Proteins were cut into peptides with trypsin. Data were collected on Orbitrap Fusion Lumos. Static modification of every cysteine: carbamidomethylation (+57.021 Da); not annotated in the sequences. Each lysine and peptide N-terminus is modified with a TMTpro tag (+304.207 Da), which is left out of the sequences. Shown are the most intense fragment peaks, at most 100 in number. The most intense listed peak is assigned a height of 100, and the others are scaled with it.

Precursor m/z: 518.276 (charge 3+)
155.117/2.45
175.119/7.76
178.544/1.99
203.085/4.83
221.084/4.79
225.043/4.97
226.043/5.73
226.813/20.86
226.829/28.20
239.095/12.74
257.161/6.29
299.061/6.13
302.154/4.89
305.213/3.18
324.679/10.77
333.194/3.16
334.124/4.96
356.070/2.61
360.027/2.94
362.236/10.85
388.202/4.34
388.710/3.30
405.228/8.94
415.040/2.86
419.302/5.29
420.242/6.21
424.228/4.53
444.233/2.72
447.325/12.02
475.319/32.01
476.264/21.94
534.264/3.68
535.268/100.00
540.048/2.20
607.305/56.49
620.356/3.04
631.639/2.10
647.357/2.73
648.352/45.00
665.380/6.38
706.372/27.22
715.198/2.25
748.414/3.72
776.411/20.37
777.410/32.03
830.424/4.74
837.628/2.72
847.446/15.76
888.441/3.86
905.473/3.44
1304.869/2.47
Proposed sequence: DDLQAVMAMVR (99%)
Elemental formula: C59[13C]7H114N16[15N]2O20S2; Explained intensity: 65%; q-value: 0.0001; Measured neutral mass: 1551.806 Da; Order taken from the database: M9-V10
Fragment ions:
175.119: y1
405.228: y3
476.264: y4
607.305: y5
706.372: y6
777.410: y7
905.473: y8
420.242: b1
535.268: b2
648.352: b3
776.411: b4
847.446: b5
257.161: y2-NH3
388.202: y3-NH3
888.441: y8-NH3
830.424: b5-NH3
620.356: a3
748.414: a4
203.085: internal MA
302.154: internal AVM
334.124: internal MAM
305.213: tag ion